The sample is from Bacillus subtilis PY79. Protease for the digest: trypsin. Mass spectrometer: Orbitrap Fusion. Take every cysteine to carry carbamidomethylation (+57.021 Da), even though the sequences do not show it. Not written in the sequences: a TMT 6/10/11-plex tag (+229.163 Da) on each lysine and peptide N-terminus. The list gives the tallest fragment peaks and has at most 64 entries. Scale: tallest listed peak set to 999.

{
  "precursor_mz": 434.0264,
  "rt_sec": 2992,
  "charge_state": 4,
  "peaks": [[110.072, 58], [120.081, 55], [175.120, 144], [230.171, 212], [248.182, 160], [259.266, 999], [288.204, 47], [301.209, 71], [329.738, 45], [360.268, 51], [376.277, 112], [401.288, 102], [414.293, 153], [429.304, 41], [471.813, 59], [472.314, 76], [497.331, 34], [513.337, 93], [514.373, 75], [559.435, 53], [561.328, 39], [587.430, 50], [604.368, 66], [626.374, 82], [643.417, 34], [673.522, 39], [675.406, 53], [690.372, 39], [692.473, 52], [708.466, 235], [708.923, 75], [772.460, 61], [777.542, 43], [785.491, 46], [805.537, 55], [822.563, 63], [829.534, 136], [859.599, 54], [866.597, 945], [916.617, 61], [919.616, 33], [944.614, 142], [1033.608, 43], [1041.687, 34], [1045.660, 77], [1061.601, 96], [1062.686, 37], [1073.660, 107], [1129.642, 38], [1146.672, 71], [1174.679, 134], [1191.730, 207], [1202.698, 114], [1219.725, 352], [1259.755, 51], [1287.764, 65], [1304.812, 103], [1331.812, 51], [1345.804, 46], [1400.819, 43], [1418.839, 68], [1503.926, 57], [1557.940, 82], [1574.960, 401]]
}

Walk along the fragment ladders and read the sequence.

Precursor record: m/z 434.0264 | charge 4+ | neutral mass 1732.076 Da.

y ladder from the C-terminus, baseline water + proton = 19.018:
y1 175.120: +156.102 = R
y2 288.204: +113.084 = L/I
y3 401.288: +113.084 = L/I
y4 514.373: +113.085 = L/I
y5 643.417: +129.044 = E
y6 772.460: +129.043 = E
y? 1146.672: +374.212 = residues not identified by this step
MH+ exceeds the last y ion by 586.41, corresponding to K(+229.16) with the terminal +229.16

Beginning at a proton (1.007), read the b ions from the N-terminus:
b1 587.430: +586.423 = K(+229.16) with the terminal +229.16
b3 805.537: +218.107 = a gap that may be A + F (this step gives no order)
b? 1219.725: +414.188 = residues not identified by this step

b 805.537 plus y 772.460 differs from the neutral mass plus two protons by 156.09 = R

Together the steps give K[218.107]REELLLR, with each open stretch written as its mass. L is written for L/I.

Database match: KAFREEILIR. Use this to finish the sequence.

Gap 218.107 -> AF (218.106)
Its calculated mass is 1732.077 Da, and the precursor gives 1732.076.

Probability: 0.99
Fragment assignments:
175.12 → y1+
288.20 → y2+
401.29 → y3+
514.37 → y4+
643.42 → y5+
772.46 → y6+
1146.67 → y9+
587.43 → b1+
329.74 → b2++
805.54 → b3+
1219.73 → b6+
1129.64 → y9-NH3+
944.61 → b4-NH3+
472.31 → b4-H2O++
1073.66 → b5-NH3+
1202.70 → b6-NH3+
559.44 → a1+
777.54 → a3+
1191.73 → a6+
120.08 → immonium F
230.17 → intact tag